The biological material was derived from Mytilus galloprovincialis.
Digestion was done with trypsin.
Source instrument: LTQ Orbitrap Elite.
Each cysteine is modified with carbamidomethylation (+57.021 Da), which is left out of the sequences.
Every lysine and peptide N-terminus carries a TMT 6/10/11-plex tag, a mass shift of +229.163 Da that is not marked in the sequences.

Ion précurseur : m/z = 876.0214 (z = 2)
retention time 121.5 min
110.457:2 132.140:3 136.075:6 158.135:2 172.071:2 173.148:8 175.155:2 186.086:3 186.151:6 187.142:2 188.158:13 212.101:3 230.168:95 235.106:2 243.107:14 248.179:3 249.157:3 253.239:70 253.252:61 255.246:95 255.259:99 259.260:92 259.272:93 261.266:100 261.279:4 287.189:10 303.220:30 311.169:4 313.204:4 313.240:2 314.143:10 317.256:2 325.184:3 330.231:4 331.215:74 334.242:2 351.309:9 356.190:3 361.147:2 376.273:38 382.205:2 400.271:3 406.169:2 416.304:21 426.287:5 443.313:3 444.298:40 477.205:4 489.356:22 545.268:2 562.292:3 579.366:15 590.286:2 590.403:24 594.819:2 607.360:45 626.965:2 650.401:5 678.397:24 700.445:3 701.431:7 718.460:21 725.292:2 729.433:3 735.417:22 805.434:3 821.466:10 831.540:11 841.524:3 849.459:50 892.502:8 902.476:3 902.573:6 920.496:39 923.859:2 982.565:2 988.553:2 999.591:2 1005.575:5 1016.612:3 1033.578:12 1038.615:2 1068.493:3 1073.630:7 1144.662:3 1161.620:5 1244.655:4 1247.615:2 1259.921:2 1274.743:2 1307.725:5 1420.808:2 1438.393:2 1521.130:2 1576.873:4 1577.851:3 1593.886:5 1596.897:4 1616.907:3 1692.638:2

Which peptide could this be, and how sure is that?
TIYAGNAIQTLK
Confidence: almost certain, 99%

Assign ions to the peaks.
376.273 is y1, 489.356 is y2, 590.403 is y3, 718.460 is y4, 831.540 is y5, 902.573 is y6, 1016.612 is y7, 331.215 is b1, 444.298 is b2, 607.360 is b3, 678.397 is b4, 735.417 is b5, 849.459 is b6, 920.496 is b7, 1033.578 is b8, 700.445 is y4-H2O, 701.431 is y4-NH3, 999.591 is y7-NH3, 426.287 is b2-H2O, 303.220 is a1, 416.304 is a2, 579.366 is a3, 650.401 is a4, 821.466 is a6, 892.502 is a7, 243.107 is AGN internal, 314.143 is AGNA internal, 356.190 is GNAI internal, 406.169 is YAGN internal, 136.075 is imm(Y), 230.168 is intact tag